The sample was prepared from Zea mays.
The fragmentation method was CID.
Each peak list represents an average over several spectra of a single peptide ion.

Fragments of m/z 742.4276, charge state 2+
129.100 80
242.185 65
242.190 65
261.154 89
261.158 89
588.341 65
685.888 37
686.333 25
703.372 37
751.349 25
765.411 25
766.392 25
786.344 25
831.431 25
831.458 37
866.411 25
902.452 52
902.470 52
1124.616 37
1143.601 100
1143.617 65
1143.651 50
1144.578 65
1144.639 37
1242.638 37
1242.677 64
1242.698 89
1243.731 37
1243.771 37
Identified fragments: y1-H2O = 129.100; b2 = 242.185; y2 = 261.154; y5 = 588.341; y12++ = 685.888; y6-NH3 = 686.333; y6 = 703.372; y7 = 831.431; y8 = 902.452; b10 = 1124.616; y10 = 1143.601; y11 = 1242.677
What it could be:
1) IKVLQAQDDLVNK (99%)
Mods: none
Elemental formula: C65H114N18O21
Matched intensity: 46%